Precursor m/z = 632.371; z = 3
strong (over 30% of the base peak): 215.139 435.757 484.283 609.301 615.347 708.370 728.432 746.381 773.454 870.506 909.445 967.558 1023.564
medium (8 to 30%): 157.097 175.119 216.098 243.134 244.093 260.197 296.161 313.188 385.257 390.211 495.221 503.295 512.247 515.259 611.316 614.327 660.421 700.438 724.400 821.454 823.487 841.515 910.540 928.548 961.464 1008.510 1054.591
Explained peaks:
| m/z | ion |
|---|---|
| 260.197 | y2 |
| 773.454 | y8 |
| 870.506 | y9 |
| 435.757 | y9(2+) |
| 967.558 | y10 |
| 484.283 | y10(2+) |
| 1054.591 | y11 |
| 615.347 | b6 |
| 728.432 | b7 |
| 841.515 | b8 |
| 928.548 | b9 |
| 910.540 | b9-18 |
| 724.400 | b15-18(2+) |
| 700.438 | a7 |
| 216.098 | internal-SQ |
| 512.247 | internal-PGATNA |
Top hit: KLGTSQILSPPGATNAVIK [90%]
Share of listed intensity explained: 53%
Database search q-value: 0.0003
Protein: Autotransporter beta-domain protein (HMPREF0397_0697, D5RBW2)
Protein positions: 1675-1693
Taxon: Fusobacterium nucleatum
Precursor neutral mass: 1894.091 Da
Residues whose order the peaks leave open: K1-Q6, G12-V17, I18-K19
Probable second peptide in the scan: QALAQNEQVYNELSQR (3+), giving y1 175.119, b3 313.188, y3 390.211, y4 503.295, y6 746.381, y7 909.445, y8 1008.510

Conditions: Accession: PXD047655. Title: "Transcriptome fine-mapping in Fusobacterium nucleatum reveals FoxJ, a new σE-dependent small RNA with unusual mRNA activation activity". Material from Fusobacterium nucleatum subsp. nucleatum ATCC 23726 was analysed. Recorded for this sample: strain: ATCC 23726; material: cells; genome: NZ_CP028109.1. The proteins underwent trypsin digestion. Peptides were fragmented with HCD and the spectra were recorded on Orbitrap Fusion.